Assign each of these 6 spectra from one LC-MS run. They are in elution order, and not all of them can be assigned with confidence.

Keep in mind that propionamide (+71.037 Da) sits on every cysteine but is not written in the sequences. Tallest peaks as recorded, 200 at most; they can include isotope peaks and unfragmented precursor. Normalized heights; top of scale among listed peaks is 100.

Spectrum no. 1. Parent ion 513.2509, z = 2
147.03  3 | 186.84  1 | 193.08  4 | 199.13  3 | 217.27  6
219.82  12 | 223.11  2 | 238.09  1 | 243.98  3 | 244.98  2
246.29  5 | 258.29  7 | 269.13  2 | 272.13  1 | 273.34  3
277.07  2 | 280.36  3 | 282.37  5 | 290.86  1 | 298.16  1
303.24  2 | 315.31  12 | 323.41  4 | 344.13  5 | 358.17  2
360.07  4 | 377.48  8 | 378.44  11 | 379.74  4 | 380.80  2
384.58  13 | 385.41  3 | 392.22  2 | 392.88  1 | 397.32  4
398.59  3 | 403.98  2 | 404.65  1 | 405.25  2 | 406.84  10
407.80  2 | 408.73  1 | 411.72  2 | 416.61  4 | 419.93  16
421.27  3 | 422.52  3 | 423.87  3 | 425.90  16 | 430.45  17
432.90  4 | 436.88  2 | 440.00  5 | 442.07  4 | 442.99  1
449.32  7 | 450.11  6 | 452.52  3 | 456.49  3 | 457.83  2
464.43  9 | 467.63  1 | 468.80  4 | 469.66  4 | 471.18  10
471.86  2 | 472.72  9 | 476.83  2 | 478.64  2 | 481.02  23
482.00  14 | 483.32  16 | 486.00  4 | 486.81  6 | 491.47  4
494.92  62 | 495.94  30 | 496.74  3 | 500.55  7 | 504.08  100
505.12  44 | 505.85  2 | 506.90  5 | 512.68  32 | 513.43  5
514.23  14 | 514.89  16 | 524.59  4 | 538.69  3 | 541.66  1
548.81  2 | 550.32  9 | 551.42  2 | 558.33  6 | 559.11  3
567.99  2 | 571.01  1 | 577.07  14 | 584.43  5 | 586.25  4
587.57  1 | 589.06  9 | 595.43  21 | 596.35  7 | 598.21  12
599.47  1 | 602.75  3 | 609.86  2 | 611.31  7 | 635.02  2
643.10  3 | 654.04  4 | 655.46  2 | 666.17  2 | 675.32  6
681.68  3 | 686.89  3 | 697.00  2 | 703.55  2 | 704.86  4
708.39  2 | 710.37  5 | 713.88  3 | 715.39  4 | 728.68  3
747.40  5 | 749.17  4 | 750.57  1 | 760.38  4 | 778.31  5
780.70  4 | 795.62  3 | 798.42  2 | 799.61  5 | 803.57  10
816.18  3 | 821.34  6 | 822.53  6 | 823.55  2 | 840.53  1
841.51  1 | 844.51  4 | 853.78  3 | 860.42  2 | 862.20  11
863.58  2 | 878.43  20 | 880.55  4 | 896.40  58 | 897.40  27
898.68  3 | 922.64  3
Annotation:
y5	595.43
y6 +D	710.37
y8 +GE	896.40
b3 +KGE	315.31
b4 +D	430.45
b8	878.43
b5-18	483.32
p-18^2	504.08
y5+i	596.35
y8+i	897.40
Proposed peptide: KGEDAFTEK selected as M+1, probability 0.99
Modifications: none
Formula: C44H69N11O17
Backbone bonds with an ion: 4 of 8
Precursor neutral mass: 1024.487 Da (M+1 peak)

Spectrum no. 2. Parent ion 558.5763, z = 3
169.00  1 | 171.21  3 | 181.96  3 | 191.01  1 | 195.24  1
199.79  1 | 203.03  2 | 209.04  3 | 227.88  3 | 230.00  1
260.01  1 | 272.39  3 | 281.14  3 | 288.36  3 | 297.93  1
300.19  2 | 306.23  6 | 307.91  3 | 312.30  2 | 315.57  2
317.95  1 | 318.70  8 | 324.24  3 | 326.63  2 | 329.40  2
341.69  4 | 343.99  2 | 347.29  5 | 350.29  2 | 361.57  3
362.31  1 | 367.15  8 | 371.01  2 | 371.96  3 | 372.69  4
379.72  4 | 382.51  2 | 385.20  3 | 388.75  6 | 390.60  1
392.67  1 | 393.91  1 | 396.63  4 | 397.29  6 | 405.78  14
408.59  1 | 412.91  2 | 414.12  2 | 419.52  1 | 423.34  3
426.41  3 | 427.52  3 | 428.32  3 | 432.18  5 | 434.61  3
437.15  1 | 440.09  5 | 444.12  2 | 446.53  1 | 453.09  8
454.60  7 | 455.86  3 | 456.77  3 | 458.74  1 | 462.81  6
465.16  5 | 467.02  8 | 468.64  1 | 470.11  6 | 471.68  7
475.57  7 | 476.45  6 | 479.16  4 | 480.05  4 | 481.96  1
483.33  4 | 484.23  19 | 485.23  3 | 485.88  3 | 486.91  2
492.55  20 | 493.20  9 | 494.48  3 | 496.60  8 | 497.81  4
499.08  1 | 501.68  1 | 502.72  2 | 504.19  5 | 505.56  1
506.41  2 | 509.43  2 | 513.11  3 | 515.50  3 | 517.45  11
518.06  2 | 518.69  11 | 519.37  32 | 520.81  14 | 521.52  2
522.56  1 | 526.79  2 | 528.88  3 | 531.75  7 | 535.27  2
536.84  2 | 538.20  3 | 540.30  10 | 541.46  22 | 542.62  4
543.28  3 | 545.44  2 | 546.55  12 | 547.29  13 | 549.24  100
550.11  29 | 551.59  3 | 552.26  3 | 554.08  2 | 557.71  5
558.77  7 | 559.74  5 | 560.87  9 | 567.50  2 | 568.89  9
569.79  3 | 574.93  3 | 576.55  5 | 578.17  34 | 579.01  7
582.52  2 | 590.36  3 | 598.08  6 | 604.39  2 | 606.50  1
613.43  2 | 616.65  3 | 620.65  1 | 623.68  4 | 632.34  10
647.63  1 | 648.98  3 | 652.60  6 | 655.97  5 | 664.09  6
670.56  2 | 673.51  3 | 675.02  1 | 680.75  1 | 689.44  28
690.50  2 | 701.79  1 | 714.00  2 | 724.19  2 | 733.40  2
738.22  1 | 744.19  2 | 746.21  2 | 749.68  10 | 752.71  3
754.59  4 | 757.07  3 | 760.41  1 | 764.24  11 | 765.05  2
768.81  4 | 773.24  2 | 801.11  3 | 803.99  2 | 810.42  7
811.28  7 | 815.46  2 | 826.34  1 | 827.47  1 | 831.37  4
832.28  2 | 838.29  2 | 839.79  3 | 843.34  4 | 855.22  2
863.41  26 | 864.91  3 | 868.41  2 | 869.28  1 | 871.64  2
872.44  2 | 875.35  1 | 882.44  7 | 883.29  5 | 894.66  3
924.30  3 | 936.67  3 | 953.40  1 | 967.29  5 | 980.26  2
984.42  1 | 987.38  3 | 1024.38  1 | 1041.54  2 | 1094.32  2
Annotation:
y3 +TVK	347.29
y5 +GD	519.37
y6 +I	632.34
y7 +G	689.44
y8 +C	863.41
b2 +AH	209.04
b4 +DE	453.09
b7 +N[Deamidated]NE	811.28
b8^2 +C	493.20
b10^2 +GI	578.17
b14^2	764.24
b8-18^2	484.23
y7+i	690.50
Proposed peptide: AHDEN[Deamidated]NECGIGDTVK, probability 0.45; or AHDENN[Deamidated]ECGIGDTVK, probability 0.35; or AHDENNECGIGDTVK selected as M+1, probability 0.10
Precursor neutral mass: 1672.707 Da

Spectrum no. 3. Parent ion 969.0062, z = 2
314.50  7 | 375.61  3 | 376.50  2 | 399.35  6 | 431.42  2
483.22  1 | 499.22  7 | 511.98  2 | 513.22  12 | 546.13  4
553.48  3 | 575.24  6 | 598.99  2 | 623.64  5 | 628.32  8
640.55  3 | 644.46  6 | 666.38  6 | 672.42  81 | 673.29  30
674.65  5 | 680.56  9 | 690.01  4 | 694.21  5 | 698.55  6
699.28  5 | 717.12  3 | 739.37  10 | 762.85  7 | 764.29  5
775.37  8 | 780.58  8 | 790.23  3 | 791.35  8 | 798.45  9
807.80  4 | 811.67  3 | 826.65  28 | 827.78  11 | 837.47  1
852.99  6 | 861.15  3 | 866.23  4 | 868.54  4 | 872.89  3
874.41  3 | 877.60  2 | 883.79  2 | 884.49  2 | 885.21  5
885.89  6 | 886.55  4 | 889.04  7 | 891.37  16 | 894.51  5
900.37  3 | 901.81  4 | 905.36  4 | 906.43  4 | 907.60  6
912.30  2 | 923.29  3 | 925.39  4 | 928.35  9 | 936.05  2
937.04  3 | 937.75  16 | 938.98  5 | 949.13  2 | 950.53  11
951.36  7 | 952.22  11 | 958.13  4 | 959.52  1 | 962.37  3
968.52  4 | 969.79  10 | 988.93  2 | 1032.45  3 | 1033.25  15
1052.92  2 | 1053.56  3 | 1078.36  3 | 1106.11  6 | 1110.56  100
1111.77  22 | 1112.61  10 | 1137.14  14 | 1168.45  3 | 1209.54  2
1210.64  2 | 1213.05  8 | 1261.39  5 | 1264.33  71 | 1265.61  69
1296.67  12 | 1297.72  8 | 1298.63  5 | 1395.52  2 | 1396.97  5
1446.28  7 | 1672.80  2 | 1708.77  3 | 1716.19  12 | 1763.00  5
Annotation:
y5	575.24
y6 +P	672.42
y8 +PD	884.49
y10 +PE	1110.56
y11 +V	1209.54
y12 +S	1296.67
y16	1708.77
b8	826.65
b9-17	906.43
a5	513.22
a8	798.45
y6+i	673.29
b8+i	827.78
y11+i	1210.64
y12+i	1297.72
Proposed peptide: KVSPEVSVPEPDPAETVR selected as M+1, probability 0.99
Modifications: none
Formula: C84H138N22O30
Backbone bonds with an ion: 7 of 17
Precursor neutral mass: 1935.998 Da (M+1 peak)

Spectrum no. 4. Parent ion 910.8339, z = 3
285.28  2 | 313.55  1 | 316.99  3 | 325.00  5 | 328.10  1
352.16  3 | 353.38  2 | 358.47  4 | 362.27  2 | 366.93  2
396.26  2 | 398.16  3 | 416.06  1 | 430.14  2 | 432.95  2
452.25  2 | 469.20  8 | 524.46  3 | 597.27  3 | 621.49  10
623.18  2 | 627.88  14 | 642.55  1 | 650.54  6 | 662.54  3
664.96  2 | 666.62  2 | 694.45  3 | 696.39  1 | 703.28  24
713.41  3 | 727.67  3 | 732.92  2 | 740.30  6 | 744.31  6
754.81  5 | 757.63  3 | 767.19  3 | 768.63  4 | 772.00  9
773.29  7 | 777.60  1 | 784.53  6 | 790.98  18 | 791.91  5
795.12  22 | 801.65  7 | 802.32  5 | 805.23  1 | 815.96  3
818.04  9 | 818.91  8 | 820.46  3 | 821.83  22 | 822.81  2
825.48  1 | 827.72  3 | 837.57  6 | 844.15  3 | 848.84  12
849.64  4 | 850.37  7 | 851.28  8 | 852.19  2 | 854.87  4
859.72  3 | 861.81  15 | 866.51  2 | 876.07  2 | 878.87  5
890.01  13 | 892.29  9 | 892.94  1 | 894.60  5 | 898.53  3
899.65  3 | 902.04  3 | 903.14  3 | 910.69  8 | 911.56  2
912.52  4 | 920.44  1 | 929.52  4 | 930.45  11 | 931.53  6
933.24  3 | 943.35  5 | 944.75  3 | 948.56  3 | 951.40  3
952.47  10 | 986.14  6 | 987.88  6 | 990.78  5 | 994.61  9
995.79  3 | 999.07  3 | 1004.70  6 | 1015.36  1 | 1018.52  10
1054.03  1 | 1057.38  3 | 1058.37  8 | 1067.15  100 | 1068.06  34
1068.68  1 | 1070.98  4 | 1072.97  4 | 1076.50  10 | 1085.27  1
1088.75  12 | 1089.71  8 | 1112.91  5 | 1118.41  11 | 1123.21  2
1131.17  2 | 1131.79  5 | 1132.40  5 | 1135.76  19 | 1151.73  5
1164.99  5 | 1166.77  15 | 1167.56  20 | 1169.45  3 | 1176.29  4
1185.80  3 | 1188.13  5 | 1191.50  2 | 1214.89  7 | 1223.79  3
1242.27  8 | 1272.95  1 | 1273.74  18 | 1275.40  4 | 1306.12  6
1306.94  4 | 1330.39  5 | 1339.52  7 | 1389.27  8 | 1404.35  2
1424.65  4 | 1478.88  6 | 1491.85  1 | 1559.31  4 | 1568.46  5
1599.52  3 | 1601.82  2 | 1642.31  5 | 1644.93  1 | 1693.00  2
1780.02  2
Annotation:
y7	850.37
y14^2	821.83
y15^2 +H	890.01
y18^2 +GSI	1018.52
y19^2 +P	1067.15
y20^2 +K	1131.17
y21^2 +A	1166.77
y23^3 +VL	848.84
b4	398.16
b5 +A	469.20
b6 +K	597.27
b7 +P	694.45
b11	1088.75
b21^2	1135.76
b24^3 +VLT	861.81
b9-18	820.46
b12-18	1167.56
b15-18^2	772.00
b20^3 or b14-18^2	703.28
b11+i	1089.71
Proposed peptide: GQVLAKPGSIHPHTHFTAQVYVLTK selected as M+1, probability 0.98
Modifications: none
Formula: C126H197N35O33
Backbone bonds with an ion: 10 of 24
Precursor neutral mass: 2729.480 Da (M+1 peak)

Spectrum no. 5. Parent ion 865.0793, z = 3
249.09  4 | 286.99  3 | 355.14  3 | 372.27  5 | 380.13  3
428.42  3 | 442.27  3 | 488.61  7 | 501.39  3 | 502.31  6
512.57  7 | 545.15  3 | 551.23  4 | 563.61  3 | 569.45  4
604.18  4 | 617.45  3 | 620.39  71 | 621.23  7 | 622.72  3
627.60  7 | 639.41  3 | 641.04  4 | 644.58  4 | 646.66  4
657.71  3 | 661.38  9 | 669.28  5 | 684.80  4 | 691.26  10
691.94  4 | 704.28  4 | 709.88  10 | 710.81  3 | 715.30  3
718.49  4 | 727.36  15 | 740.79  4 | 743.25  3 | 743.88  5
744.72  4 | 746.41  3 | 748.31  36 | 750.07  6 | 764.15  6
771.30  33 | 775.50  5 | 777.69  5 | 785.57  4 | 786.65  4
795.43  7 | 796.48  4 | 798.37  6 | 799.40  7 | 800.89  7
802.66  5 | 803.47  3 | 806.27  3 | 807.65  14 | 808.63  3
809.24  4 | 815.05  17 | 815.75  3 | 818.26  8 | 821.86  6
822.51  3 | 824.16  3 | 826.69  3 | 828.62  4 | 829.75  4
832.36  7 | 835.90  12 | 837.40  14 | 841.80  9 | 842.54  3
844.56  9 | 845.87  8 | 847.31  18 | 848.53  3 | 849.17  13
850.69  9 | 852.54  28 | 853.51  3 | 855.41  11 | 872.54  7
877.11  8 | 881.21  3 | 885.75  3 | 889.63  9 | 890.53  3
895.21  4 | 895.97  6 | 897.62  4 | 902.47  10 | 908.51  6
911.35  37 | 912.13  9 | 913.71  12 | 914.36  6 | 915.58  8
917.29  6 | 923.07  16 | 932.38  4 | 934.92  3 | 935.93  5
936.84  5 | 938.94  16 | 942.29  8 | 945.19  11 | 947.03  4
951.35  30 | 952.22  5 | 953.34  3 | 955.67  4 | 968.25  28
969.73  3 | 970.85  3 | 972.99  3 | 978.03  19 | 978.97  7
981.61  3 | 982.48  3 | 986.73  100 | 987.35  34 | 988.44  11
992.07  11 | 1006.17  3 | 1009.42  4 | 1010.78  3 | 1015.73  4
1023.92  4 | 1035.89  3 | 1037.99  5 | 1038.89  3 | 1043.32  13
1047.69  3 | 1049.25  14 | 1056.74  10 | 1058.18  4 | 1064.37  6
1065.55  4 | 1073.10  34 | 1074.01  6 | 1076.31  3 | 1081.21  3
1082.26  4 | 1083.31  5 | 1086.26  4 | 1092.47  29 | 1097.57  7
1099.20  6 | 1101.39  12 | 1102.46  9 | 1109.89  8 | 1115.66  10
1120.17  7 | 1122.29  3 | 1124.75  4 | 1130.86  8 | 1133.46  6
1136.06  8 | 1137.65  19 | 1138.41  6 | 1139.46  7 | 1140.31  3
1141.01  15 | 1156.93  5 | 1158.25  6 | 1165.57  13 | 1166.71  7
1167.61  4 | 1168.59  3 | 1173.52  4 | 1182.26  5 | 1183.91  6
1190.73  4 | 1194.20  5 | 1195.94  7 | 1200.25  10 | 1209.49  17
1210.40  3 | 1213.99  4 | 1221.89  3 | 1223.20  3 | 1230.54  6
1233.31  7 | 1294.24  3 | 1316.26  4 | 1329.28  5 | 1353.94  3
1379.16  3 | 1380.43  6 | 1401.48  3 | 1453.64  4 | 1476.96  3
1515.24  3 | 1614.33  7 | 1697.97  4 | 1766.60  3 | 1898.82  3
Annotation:
y5	620.39
y6 +A	691.26
y7 +G	748.31
y18^2	911.35
y19^2 +L	968.25
y21^2 +PI	1073.10
b5	545.15
b7 +IL	771.30
b16^2	807.65
b18^2 +TE	923.07
b20^2 +GA	986.73
b22^2 +PN	1092.47
b23^2 +S	1136.06
b24^2 +F	1209.49
y18-18^2	902.47
b8-17	855.41
b19-18^2	942.29
b20-18^2	978.03
b19^2 or b9-18	951.35
y5+i	621.23
Proposed peptide: SDNMPILTPTSTAADVTEGAPNSFR selected as M+1, probability 0.99
Modifications: none
Formula: C109H174N30O41S
Backbone bonds with an ion: 11 of 24
Precursor neutral mass: 2592.216 Da (M+1 peak)

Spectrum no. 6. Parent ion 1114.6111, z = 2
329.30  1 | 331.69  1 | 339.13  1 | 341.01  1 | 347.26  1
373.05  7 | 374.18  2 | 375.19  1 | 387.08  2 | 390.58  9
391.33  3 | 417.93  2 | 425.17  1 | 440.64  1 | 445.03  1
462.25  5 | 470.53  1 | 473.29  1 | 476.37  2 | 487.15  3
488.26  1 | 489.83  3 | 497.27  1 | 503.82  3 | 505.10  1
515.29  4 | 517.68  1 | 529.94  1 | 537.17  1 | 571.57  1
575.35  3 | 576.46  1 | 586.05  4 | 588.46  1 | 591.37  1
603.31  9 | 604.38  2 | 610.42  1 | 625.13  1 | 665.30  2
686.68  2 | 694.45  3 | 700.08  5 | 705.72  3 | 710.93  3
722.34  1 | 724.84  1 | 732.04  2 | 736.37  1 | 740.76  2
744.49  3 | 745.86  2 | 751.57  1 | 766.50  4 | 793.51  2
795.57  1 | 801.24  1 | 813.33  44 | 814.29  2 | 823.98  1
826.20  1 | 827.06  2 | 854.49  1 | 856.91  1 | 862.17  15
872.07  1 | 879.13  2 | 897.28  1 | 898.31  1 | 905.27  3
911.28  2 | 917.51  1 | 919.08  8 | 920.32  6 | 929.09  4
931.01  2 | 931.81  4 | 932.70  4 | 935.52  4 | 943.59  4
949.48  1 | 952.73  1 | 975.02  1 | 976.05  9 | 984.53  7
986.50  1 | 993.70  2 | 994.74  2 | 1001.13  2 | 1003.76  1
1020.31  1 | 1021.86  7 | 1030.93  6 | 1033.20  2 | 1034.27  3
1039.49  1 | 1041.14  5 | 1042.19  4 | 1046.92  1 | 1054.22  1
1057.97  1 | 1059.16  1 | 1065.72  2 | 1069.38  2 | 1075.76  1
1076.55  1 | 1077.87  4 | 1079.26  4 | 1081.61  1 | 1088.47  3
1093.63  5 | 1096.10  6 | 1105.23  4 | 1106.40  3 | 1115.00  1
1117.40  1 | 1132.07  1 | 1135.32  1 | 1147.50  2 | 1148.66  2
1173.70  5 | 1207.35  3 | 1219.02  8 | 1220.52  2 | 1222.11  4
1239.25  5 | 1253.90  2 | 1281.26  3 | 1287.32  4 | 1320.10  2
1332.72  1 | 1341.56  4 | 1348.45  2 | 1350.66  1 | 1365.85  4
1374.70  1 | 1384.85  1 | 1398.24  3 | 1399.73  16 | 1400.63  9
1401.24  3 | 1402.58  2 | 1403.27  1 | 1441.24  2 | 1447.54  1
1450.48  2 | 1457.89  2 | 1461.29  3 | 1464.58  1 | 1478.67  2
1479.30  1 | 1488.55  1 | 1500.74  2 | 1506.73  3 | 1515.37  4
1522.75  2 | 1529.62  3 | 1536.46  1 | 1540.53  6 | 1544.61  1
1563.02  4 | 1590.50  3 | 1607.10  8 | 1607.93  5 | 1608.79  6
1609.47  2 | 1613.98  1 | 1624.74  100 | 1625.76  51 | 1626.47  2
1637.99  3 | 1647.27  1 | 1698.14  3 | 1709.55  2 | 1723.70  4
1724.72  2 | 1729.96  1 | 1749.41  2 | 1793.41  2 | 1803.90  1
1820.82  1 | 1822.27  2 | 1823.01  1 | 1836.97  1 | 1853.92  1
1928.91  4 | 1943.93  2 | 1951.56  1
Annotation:
y10	1173.70
y12 +PE	1399.73
y14 +PQ	1624.74
y14^2	813.33
y15^2 +V	862.17
y16^2 +L	919.08
b5	603.31
b3-18	373.05
b4-17	487.15
a5	575.35
y17^2 or b17-17^2	976.05
b4-17+i	488.26
b5+i	604.38
y12+i	1400.63
y14+i	1625.76
Proposed peptide: NYILVPQPENKPENLAFIK selected as M+1, probability 0.98
Modifications: none
Formula: C104H163N25O29
Backbone bonds with an ion: 5 of 18
Precursor neutral mass: 2227.208 Da (M+1 peak)

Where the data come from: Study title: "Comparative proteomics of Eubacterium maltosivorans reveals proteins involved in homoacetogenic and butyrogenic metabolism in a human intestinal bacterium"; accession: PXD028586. Sample origin: Eubacterium maltosivorans. The sample: material: cells; time: late exponential phase. Peptides were produced with trypsin as the protease. MS/MS on LTQ Orbitrap, fragmentation by CID. MS2 resolution: low (0.5 m/z tolerance).